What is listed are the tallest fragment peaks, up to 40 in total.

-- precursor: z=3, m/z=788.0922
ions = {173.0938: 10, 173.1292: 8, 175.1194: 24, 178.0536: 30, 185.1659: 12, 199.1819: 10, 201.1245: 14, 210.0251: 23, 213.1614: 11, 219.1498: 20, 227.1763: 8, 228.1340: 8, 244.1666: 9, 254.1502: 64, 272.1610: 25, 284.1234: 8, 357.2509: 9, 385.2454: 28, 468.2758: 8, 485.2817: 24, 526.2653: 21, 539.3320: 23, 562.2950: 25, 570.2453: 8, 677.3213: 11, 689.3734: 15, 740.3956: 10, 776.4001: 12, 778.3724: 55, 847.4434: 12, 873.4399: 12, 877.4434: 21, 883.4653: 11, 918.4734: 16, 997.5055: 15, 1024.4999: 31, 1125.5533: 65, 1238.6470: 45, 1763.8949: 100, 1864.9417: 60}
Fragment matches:
y1 +R: 175.1194
y5: 562.2950
y6 +D: 677.3213
y7 +T: 778.3724
y8 +V: 877.4434
y9 +F: 1024.4999
y10 +T: 1125.5533
y11 +L: 1238.6470
y16: 1763.8949
y17 +T: 1864.9417
b2 +AT: 173.0938
b3 +V: 272.1610
b4 +I: 385.2454
y16-H2O^2: 873.4399
b3-H2O: 254.1502
a3: 244.1666
a4: 357.2509
TV-CO internal: 173.1292
VI-CO internal: 185.1659
IL-CO internal: 199.1819
TV internal: 201.1245
VI internal: 213.1614
IL internal: 227.1763
PGE internal: 284.1234
PGENK internal: 526.2653
Peptide candidates:
  ATVILTPGENKLTFVTDTNTAR (confident, 99%)
Theoretical neutral mass: 2361.2540 Da
Precursor mass error: +0.3 ppm
Intensity explained: 75%
Cleavages seen: 13 of 21
Organism: Saccharomyces cerevisiae
Neutral mass: 2361.255 Da

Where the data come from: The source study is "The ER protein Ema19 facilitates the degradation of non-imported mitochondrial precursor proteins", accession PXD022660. Species listed for the study: Chlamydomonas reinhardtii and Saccharomyces cerevisiae. Sample conditions: material: cell lysate; medium: full medium with 2% glucose; extract: GFP-Trap co-immunoprecipitation, on-bead tryptic digest. The sample was digested using trypsin. For these measurements the instrument was Q Exactive HF. Where isotope peaks gave a fragment's charge, it was converted to its singly charged m/z.